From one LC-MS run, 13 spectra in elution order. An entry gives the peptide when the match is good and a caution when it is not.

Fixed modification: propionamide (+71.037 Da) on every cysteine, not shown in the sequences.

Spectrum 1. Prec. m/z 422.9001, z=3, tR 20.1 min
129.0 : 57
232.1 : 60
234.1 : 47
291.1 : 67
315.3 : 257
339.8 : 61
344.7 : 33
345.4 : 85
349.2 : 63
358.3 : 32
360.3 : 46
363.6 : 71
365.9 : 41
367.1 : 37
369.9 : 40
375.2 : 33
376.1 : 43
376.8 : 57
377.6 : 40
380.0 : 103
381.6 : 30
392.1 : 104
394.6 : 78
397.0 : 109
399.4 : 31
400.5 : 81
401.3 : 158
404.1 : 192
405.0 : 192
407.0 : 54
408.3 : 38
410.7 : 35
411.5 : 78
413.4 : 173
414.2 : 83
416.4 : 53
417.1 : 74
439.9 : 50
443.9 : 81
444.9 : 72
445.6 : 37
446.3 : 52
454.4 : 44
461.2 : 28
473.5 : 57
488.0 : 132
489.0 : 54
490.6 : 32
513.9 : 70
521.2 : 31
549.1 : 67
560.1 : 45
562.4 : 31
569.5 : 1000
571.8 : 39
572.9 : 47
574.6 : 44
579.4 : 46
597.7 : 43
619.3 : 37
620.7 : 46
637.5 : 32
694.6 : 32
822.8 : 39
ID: KYSEEGKVAVR via the M+1 peak (firm, 98%)
Mods: none; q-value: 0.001; Neutral mass: 1265.678 Da (M+1 peak)
Fragment ions:
  345.4 y3
  315.3 y6++
  569.5 y10++
  380.0 y7++ or y10+++
  488.0 y9++ or b9-H2O++

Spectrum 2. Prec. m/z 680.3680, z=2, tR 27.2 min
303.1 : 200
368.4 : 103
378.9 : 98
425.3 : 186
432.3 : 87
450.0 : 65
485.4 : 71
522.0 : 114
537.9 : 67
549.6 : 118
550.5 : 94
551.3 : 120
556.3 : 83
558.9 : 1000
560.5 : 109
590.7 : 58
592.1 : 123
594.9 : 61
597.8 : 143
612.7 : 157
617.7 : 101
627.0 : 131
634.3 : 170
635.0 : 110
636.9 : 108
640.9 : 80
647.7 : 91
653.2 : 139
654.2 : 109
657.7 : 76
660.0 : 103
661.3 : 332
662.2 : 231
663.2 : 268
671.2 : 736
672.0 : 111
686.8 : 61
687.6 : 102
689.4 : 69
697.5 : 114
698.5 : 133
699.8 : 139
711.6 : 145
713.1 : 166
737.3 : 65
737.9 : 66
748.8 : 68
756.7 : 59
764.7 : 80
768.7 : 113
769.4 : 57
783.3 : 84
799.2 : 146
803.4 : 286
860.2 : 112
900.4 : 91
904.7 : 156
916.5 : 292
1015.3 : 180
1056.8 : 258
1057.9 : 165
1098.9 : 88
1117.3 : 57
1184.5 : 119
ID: IETVLNEKEQR via the M+1 peak (firm, 99%)
Mods: none; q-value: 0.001; Neutral mass: 1358.721 Da (M+1 peak)
Fragment ions:
  303.1 y2
  432.3 y3
  560.5 y4
  689.4 y5
  803.4 y6
  916.5 y7
  1015.3 y8
  558.9 y9++
  556.3 b5
  799.2 b7
  1184.5 b10
  425.3 b4-H2O
  653.2 b6-NH3
  671.2 precursor-H2O++

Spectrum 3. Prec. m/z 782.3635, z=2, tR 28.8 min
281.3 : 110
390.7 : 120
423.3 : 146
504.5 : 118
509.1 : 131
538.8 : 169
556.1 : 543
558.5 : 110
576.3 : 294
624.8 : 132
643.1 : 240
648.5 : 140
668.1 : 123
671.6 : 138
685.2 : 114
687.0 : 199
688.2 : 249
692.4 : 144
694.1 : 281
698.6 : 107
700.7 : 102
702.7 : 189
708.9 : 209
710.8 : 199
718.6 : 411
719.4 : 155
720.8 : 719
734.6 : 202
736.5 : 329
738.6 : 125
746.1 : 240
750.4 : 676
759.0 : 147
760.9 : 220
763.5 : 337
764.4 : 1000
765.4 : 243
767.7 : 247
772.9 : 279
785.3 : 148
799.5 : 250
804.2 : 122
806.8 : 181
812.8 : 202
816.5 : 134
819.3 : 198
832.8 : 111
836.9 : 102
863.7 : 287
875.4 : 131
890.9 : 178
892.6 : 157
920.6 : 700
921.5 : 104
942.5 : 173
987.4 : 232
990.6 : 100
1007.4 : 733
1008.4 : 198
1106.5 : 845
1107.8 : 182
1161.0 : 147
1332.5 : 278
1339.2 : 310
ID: AEGAQVSGICGESAGR via the M+1 peak (good, 90%)
Mods: only the fixed ones; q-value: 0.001; Neutral mass: 1562.712 Da (M+1 peak)
Fragment ions:
  576.3 y6
  750.4 y7
  920.6 y9
  1007.4 y10
  1106.5 y11
  556.1 b6
  643.1 b7
  987.4 b10
  772.9 precursor-H2O++
  921.5 y9 13C
  1008.4 y10 13C

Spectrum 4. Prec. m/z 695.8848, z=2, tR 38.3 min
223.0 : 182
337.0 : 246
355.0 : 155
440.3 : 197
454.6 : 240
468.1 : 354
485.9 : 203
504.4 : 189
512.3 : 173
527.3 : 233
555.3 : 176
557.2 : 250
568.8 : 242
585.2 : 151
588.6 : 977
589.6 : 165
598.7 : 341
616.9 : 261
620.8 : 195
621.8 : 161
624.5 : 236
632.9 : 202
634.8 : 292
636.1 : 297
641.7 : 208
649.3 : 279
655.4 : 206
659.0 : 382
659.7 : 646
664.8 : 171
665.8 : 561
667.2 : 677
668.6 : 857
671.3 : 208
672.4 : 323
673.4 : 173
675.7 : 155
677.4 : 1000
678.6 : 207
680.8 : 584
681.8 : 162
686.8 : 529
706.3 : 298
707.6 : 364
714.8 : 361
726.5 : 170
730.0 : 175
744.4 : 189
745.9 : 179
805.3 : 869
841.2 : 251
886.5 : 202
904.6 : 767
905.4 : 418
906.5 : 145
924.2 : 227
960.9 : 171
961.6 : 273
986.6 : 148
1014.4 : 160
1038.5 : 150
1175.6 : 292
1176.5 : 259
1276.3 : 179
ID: TLTGIVVSDKNDK via the M+1 peak (firm, 99%)
Mods: none; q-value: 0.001; Neutral mass: 1389.755 Da (M+1 peak)
Fragment ions:
  504.4 y4
  706.3 y6
  805.3 y7
  904.6 y8
  1175.6 y11
  588.6 y11++
  585.2 b6
  886.5 b9
  686.8 precursor-H2O++
  1176.5 y11 13C

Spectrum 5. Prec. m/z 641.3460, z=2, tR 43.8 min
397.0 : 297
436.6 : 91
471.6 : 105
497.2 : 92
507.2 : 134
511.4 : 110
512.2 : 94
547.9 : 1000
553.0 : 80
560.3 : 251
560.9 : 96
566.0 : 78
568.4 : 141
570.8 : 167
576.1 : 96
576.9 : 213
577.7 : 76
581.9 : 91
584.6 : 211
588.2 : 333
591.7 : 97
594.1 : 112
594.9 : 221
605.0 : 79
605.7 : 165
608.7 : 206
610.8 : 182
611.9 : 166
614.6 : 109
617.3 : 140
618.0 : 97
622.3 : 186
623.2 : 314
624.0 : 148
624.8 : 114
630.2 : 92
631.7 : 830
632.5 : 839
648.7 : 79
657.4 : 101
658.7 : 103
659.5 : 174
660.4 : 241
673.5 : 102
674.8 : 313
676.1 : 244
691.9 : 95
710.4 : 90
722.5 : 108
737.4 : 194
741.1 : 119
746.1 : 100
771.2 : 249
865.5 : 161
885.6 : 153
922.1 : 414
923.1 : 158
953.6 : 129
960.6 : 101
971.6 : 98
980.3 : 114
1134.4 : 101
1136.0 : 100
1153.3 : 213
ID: ADTAGKLNLSYK via the M+1 peak (firm, 99%)
Mods: none; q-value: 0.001; Neutral mass: 1280.677 Da (M+1 peak)
Fragment ions:
  397.0 y3
  737.4 y6
  865.5 y7
  922.1 y8
  497.2 y9++
  547.9 y10++
  605.0 y11++
  771.2 b8
  1134.4 b11
  631.7 precursor-H2O++
  923.1 y8 13C

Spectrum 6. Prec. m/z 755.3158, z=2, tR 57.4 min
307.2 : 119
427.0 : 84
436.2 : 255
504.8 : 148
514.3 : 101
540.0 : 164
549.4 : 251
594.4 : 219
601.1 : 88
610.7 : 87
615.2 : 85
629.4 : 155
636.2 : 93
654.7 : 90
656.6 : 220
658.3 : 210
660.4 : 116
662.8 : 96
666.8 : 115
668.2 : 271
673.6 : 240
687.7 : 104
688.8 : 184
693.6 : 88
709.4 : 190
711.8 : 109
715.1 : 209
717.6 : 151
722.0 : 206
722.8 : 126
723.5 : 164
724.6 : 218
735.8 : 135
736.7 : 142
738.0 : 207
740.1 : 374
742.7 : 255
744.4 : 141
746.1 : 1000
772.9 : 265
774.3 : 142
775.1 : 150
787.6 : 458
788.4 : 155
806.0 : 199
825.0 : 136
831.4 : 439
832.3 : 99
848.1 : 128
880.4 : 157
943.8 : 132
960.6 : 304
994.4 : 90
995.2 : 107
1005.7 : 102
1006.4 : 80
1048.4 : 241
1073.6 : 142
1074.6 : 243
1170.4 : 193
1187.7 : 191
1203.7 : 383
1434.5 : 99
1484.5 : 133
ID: CFNLESDDAHMR via the M+1 peak (firm, 99%)
Mods: only the fixed ones; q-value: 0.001; Neutral mass: 1508.617 Da (M+1 peak)
Fragment ions:
  514.3 y4
  629.4 y5
  744.4 y6
  831.4 y7
  960.6 y8
  1073.6 y9
  1187.7 y10
  594.4 y10++
  436.2 b3
  549.4 b4
  880.4 b7
  1203.7 b10
  660.4 b5-H2O
  1048.4 b9-H2O
  668.2 y11++ or b11++
  746.1 precursor-H2O++
  832.3 y7 13C

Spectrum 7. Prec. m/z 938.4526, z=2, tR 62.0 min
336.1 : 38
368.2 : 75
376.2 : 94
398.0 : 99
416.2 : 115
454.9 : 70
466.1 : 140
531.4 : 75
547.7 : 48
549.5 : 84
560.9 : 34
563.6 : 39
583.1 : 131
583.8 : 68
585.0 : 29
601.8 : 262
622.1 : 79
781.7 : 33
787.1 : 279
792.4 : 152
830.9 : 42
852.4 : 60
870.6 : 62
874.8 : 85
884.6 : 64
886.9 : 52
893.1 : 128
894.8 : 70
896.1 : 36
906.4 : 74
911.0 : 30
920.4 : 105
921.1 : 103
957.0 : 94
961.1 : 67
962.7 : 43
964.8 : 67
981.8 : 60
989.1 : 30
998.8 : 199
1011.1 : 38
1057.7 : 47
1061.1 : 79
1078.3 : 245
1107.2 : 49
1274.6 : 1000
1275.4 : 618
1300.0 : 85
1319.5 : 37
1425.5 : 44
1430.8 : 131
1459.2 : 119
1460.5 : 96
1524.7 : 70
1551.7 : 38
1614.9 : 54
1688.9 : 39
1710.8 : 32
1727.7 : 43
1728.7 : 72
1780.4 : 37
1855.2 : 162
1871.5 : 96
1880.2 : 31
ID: TNSLGQPVDTGGNALGMDK via the M+1 peak (fair, 80%); alternatively another sequence or form (speculative, 20%)
Neutral mass: 1874.891 Da (M+1 peak)
Fragment ions:
  1078.3 y11
  1274.6 y13
  787.1 y16++
  416.2 b4
  1425.5 b15
  1728.7 b18
  376.2 y3-NH3
  398.0 b4-H2O
  583.1 b6-H2O
  1710.8 b18-H2O

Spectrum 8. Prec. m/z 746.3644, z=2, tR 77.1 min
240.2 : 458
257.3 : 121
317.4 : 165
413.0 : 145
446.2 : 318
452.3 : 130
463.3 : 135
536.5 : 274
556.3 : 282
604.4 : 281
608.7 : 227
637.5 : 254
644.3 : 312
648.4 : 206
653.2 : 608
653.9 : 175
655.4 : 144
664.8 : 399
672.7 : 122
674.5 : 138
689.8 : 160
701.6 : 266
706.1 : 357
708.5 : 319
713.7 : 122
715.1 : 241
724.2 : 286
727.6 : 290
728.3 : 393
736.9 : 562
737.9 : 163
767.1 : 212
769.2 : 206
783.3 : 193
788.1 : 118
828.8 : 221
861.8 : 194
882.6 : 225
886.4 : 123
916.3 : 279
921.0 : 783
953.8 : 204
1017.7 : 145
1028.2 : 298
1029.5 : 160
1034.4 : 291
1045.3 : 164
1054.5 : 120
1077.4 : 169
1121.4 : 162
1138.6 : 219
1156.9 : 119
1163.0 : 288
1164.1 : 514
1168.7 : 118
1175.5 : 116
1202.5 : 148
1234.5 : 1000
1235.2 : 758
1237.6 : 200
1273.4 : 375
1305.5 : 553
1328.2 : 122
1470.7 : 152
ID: NAAAENTLMEEVAK via the M+1 peak (firm, 99%)
Mods: none; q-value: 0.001; Neutral mass: 1490.714 Da (M+1 peak)
Fragment ions:
  446.2 y4
  706.1 y6
  1034.4 y9
  1234.5 y11
  1305.5 y12
  653.2 y12++
  916.3 b9
  1045.3 b10
  1273.4 b12
  736.9 precursor-H2O++

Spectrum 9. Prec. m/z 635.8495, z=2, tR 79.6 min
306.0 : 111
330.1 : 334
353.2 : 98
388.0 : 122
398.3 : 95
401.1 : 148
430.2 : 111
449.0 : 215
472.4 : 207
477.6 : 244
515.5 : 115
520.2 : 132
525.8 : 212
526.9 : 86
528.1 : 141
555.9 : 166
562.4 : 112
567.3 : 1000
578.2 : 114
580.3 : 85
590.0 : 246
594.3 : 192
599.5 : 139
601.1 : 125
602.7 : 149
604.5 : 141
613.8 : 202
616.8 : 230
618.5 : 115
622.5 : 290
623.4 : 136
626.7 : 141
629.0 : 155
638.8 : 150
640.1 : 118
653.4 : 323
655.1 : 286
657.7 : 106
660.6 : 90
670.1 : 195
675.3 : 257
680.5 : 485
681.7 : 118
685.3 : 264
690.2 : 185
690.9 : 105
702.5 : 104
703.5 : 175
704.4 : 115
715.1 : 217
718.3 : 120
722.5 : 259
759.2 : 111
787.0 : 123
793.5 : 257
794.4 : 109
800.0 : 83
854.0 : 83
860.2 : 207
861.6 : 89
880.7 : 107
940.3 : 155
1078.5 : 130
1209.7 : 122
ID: TEVFLLPSAHR via the M+1 peak (firm, 99%)
Mods: none; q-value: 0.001; Neutral mass: 1269.684 Da (M+1 peak)
Fragment ions:
  567.3 y5
  680.5 y6
  793.5 y7
  330.1 b3
  703.5 b6
  685.3 b6-H2O
  794.4 y7 13C

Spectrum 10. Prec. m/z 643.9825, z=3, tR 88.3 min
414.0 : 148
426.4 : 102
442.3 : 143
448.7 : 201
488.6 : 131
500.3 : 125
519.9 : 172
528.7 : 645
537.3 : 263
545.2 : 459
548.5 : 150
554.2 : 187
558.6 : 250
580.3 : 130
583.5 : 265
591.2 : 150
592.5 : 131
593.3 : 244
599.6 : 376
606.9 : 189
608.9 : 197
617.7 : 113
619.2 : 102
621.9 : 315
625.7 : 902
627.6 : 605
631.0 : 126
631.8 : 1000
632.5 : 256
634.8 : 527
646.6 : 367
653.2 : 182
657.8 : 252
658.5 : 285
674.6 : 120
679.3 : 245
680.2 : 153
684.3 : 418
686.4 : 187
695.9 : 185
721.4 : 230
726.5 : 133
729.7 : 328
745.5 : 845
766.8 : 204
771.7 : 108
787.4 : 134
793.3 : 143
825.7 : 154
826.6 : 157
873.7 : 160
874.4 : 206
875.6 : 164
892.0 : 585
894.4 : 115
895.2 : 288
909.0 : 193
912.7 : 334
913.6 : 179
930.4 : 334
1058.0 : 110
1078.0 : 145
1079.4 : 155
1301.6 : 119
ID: EFHSGPQESGQSLGDLLK via the M+1 peak (firm, 99%)
Mods: none; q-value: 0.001; Neutral mass: 1928.926 Da (M+1 peak)
Fragment ions:
  488.6 y4
  545.2 y5
  658.5 y6
  745.5 y7
  873.7 y8
  930.4 y9
  686.4 y13++
  528.7 b10++
  721.4 b14++
  892.0 b17++
  894.4 b8-H2O

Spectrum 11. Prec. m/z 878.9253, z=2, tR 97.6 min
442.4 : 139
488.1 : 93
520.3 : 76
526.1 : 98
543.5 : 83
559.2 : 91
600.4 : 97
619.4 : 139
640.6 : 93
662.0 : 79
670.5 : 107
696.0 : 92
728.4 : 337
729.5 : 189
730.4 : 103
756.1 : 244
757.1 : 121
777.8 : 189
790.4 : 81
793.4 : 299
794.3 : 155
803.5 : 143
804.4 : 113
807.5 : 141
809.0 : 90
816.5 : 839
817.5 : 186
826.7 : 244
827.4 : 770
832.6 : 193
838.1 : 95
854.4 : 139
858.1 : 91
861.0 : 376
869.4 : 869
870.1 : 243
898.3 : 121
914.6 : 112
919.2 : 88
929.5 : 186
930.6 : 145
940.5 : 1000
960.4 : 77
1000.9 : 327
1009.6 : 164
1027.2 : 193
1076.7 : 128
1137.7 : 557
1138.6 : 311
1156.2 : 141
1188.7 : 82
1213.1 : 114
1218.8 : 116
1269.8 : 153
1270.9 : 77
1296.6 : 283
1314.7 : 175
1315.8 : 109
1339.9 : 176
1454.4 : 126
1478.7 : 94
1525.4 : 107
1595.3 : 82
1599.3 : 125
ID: AVMDAMHAISEGTPLGR via the M+1 peak (firm, 99%)
Mods: none; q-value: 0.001; Neutral mass: 1755.836 Da (M+1 peak)
Fragment ions:
  442.4 y4
  543.5 y5
  600.4 y6
  816.5 y8
  929.5 y9
  1000.9 y10
  1137.7 y11
  1339.9 y13
  670.5 y13++
  793.4 y15++
  488.1 b5
  619.4 b6
  827.4 b8
  940.5 b9
  1314.7 b13
  1009.6 b10-H2O
  1296.6 b13-H2O
  869.4 precursor-H2O++
  817.5 y8 13C
  1138.6 y11 13C
  1315.8 b13 13C

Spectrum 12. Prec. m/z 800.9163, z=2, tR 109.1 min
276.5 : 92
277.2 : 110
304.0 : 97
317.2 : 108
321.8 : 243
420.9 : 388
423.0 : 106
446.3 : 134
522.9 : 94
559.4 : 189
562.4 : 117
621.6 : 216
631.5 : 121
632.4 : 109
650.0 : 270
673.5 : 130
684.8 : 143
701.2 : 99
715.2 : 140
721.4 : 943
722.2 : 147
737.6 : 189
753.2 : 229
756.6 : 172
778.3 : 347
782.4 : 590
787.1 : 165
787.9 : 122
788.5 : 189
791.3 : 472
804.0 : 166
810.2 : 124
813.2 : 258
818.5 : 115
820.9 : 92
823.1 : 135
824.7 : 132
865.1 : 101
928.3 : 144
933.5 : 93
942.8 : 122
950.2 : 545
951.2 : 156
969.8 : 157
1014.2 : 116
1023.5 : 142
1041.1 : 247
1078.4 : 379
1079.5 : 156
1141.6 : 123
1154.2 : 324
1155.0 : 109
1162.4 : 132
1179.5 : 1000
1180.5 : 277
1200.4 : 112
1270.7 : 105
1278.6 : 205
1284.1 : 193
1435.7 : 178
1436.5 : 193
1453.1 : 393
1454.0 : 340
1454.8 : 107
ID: SAYVTQYDILEGIK via the M+1 peak (firm, 99%)
Mods: none; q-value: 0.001; Neutral mass: 1599.818 Da (M+1 peak)
Fragment ions:
  317.2 y3
  446.3 y4
  787.1 y7
  950.2 y8
  1078.4 y9
  1179.5 y10
  1278.6 y11
  721.4 y12++
  321.8 b3
  420.9 b4
  650.0 b6
  813.2 b7
  928.3 b8
  1154.2 b10
  1162.4 y10-NH3
  304.0 b3-H2O
  1436.5 b13-NH3
  791.3 precursor-H2O++
  951.2 y8 13C
  1079.5 y9 13C
  1155.0 b10 13C
  1180.5 y10 13C

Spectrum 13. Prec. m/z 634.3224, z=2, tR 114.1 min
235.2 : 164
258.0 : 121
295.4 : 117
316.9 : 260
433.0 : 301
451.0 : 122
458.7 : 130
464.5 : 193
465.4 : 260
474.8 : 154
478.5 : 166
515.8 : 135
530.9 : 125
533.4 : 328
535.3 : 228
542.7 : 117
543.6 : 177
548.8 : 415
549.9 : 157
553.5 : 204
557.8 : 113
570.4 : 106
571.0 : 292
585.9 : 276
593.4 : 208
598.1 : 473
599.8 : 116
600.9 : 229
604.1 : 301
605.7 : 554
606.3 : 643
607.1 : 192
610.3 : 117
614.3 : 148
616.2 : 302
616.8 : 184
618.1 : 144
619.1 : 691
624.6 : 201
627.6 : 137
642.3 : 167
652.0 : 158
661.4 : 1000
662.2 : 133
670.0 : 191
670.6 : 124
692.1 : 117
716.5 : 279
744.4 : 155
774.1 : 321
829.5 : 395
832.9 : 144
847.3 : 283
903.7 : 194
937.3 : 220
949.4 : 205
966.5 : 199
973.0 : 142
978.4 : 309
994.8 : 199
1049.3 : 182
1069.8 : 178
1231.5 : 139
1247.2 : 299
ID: DFTELGALMAAK via the M+1 peak (firm, 99%)
Mods: none; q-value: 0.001; Neutral mass: 1266.630 Da (M+1 peak)
Fragment ions:
  533.4 y5
  604.1 y6
  661.4 y7
  774.1 y8
  606.3 b5
  847.3 b8
  978.4 b9
  1049.3 b10
  235.2 a2
  624.6 precursor-H2O++
  607.1 b5 13C
  662.2 y7 13C

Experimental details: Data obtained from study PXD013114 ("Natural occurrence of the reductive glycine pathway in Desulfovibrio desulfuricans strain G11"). Source species: Desulfovibrio falkowii. Tests whether Desulfovibrio desulfuricans strain G11 fixes CO2 through the reductive glycine pathway. Label-free proteomes of cells grown autotrophically (H2/CO2/sulphate) were compared with cells grown heterotrophically with added acetate (acetate/H2/CO2/sulphate), in biological replicates; only two heterotrophic runs are in this set. The sample: strain: G11 (DSM 7057); material: cells; medium: heterotrophic (acetate/H2/CO2/sulphate); time: late exponential phase. The proteins were cleaved with trypsin. Acquired on LTQ Orbitrap with CID. MS2 resolution: low (0.5 m/z tolerance).